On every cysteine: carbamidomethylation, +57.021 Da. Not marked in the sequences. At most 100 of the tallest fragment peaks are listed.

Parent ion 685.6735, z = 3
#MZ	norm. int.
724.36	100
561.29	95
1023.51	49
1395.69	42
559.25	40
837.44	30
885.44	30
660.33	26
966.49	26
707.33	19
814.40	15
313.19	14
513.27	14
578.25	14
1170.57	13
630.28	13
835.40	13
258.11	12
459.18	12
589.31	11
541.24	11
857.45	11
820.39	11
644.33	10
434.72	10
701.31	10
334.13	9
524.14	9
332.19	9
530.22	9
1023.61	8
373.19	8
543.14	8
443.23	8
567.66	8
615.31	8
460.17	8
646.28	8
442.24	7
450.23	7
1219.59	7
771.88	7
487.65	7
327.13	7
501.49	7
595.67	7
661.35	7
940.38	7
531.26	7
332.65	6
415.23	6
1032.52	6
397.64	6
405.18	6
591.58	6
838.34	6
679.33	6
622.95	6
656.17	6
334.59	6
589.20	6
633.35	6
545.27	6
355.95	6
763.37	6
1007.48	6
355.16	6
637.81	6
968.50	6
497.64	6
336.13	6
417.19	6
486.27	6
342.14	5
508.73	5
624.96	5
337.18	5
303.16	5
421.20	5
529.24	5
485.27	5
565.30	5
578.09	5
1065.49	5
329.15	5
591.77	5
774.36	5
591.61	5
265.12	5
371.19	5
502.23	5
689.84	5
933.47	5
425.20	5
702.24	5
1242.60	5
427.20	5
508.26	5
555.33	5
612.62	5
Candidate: ALQEAFPGAFGELYTQNAK [secure]
Intensity explained: 55%
Bond coverage: 12 of 18
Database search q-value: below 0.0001
From protein: Glypican-1 (GPC1, G3X745)
Marked peaks:
y6	724.36
y5	561.29
y9	1023.51
y13	1395.69
int. PGAFGE	559.25
y7	837.44
b9	885.44
b6	660.33
y8	966.49
y6-NH3	707.33
b8	814.40
b3	313.19
b5	513.27
y10	1170.57
a9	857.45
y3	332.19
int. AFPG	373.19
y4-NH3	443.23
b4	442.24
y14²⁺	771.88
b10	1032.52
int. AFGE	405.18
y14-NH3²⁺	763.37
a5	485.27
int. QEA	329.15
int. LQE	371.19
y13-NH3²⁺	689.84
b4-NH3	425.20

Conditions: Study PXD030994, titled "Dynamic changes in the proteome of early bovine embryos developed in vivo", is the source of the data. Sampled organism(s): Bos taurus. The enzyme used for digestion was trypsin. The mass spectrometer used for acquisition was timsTOF Pro.